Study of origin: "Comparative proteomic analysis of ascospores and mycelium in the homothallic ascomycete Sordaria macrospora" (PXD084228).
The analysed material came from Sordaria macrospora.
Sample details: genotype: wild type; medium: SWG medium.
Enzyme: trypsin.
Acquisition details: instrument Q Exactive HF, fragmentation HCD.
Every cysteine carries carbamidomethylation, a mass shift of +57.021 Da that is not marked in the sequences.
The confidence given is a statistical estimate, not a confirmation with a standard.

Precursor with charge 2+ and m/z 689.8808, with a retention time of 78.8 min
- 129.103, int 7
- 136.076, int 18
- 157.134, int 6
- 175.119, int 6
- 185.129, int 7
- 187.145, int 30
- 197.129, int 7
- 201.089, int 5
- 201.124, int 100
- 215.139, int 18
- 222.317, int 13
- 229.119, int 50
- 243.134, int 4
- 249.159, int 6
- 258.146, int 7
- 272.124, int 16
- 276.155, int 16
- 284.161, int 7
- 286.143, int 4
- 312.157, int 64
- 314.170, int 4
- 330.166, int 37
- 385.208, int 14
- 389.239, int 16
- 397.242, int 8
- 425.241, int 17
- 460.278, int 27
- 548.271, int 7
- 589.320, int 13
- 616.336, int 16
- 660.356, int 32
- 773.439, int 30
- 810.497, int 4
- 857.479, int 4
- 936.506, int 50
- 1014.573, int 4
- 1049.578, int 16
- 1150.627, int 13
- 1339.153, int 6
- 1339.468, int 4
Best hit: DLTLYLAEALEK
Match confidence: 0.99
PTMs: none
Chemical formula: C63H103N13O21
Precursor error: +5.7 ppm
Share of listed intensity explained: 87%
Bond coverage: 9 of 11
Protein: eIF-2-alpha kinase activator GCN1 (SMACR_07644, A0A8S8ZWV6)
Location: 144-155
Protein's organism: Sordaria macrospora
Measured neutral mass: 1377.747 Da
Residues whose order the peaks leave open: D1-L2, E11-K12
Fragment assignments: 129.103: y1-H2O; 136.076: Y immonium; 157.134: int(LA-CO); 185.129: int(LA); 187.145: int(LT-CO); 197.129: int(LT-H2O); 201.124: a2; 215.139: int(LT); 229.119: b2; 243.134: int(LE); 258.146: y2-H2O; 272.124: int(AEA); 276.155: y2; 312.157: b3-H2O; 314.170: int(LAE); 330.166: b3; 385.208: int(LAEA); 389.239: y3; 425.241: b4-H2O; 460.278: y4; 589.320: y5; 660.356: y6; 773.439: y7; 936.506: y8; 1049.578: y9; 1150.627: y10